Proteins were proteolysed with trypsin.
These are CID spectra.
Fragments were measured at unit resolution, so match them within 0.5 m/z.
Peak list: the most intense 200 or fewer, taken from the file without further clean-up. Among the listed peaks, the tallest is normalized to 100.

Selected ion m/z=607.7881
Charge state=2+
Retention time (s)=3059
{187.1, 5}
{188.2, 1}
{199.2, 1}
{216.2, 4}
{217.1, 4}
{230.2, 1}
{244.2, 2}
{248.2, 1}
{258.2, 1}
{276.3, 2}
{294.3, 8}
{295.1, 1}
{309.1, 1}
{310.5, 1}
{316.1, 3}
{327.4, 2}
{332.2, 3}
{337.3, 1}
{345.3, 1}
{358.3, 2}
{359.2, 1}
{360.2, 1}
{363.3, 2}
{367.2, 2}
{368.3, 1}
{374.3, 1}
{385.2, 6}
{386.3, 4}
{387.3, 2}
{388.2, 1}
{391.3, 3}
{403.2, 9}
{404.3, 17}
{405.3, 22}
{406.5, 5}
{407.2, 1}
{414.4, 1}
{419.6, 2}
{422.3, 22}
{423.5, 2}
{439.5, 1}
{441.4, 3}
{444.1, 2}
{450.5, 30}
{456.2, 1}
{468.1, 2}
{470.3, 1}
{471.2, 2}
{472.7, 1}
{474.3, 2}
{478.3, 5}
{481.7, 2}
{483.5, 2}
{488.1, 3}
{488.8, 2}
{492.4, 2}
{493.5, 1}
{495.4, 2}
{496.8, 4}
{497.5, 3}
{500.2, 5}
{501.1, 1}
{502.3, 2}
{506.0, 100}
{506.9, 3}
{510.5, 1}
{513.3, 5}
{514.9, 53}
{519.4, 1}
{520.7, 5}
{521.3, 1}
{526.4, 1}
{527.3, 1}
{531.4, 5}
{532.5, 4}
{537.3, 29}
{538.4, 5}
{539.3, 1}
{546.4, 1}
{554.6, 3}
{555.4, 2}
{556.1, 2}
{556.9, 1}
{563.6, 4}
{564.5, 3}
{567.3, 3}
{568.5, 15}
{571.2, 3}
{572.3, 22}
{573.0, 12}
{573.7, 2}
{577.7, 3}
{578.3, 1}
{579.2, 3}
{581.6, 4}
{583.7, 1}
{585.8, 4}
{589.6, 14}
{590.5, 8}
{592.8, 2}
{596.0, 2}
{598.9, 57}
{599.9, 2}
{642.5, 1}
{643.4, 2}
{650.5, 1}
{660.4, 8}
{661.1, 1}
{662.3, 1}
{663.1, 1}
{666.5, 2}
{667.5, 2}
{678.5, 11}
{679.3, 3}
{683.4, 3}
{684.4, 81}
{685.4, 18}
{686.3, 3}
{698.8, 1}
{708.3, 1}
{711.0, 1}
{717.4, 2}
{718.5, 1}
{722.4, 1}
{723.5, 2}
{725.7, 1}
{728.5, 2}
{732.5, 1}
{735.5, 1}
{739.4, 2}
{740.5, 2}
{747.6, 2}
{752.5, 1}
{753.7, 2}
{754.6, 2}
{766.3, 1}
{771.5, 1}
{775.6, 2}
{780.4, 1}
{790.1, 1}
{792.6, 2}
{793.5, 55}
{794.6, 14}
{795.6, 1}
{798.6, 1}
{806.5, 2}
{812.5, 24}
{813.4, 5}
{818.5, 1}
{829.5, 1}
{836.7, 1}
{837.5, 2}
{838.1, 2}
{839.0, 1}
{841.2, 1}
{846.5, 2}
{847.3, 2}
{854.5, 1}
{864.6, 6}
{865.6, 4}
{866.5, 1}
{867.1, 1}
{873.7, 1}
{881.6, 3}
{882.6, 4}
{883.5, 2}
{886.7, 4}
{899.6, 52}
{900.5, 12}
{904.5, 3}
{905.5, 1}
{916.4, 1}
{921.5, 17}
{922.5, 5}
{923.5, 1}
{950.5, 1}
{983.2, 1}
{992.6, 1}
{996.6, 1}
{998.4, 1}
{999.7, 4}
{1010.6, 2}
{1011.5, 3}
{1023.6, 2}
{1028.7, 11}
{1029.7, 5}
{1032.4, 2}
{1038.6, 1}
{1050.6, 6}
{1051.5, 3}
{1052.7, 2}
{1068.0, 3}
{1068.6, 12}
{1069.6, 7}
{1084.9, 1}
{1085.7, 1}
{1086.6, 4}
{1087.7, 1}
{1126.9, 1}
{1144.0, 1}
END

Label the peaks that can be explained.
294.3 y(2) +FK | 422.3 y(3) +Q | 537.3 y(4) +D | 684.4 y(5) +F | 812.5 y(6) +K | 899.6 y(7) +S | 450.5 y(7) 2+ | 1028.7 y(8) +E | 514.9 y(8) 2+ | 572.3 y(9) 2+ +D | 187.1 b(2) +AD | 316.1 b(3) +E | 403.2 b(4) +S | 531.4 b(5) +K | 678.5 b(6) +F | 793.5 b(7) +D | 921.5 b(8) +Q | 1068.6 b(9) +F | 276.3 y(2)-H2O | 404.3 y(3)-H2O | 405.3 y(3)-NH3 | 881.6 y(7)-H2O | 882.6 y(7)-NH3 | 1010.6 y(8)-H2O | 506.0 y(8)-H2O 2+ | 385.2 b(4)-H2O | 513.3 b(5)-H2O | 660.4 b(6)-H2O | 904.5 b(8)-NH3 | 1050.6 b(9)-H2O | 598.9 precursor-H2O 2+ | 538.4 y(4) iso1 | 685.4 y(5) iso1 | 794.6 b(7) iso1 | 813.4 y(6) iso1 | 883.5 y(7)-NH3 iso1 | 900.5 y(7) iso1 | 905.5 b(8)-NH3 iso1 | 922.5 b(8) iso1 | 1029.7 y(8) iso1 | 1069.6 b(9) iso1

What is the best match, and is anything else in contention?
* ADESKFDQFK [very strong]

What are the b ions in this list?
b2, b3, b4, b5, b6, b7, b8 and b9.

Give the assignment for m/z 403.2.
Assignment for m/z 403.2: b(4), i.e. the first 4 residues (ADES), charge 1+.